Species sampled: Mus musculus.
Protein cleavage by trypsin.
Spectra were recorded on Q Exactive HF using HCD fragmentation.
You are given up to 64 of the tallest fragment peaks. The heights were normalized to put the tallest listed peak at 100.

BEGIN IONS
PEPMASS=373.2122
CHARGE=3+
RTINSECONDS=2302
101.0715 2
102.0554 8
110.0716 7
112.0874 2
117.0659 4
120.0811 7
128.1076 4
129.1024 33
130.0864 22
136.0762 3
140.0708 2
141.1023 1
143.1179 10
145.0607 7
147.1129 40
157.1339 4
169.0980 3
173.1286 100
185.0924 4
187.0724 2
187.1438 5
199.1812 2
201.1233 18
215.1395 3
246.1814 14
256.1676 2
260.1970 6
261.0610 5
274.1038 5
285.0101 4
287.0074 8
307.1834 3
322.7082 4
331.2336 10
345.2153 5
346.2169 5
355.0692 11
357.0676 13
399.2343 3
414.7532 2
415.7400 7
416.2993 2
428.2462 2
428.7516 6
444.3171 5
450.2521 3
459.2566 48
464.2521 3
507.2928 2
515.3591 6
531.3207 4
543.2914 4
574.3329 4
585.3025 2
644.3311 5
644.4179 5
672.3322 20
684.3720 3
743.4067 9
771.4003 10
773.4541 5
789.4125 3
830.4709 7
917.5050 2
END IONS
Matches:
- SLSGELREVK | confident
Modified residues: none; Formula: C47H84N14O17; Error: +0.8 ppm; Matched intensity: 62%; Bonds covered: 8 of 9; Measured neutral mass: 1116.615 Da; Residues the ladder does not order: S1-L2
Matched peaks:
y1	147.1129
y2	246.1814
y4	531.3207
y5^2	322.7082
y6	773.4541
y7	830.4709
y7^2	415.7400
y8	917.5050
y8^2	459.2566
b2	201.1233
b7	743.4067
y1-H2O	129.1024
y1-NH3	130.0864
y8-H2O^2	450.2521
a2	173.1286
internal SG-CO	117.0659
internal SG	145.0607
internal GE	187.0724
internal SGE	274.1038
internal ELR	399.2343
imm E	102.0554
imm R-NH3	112.0874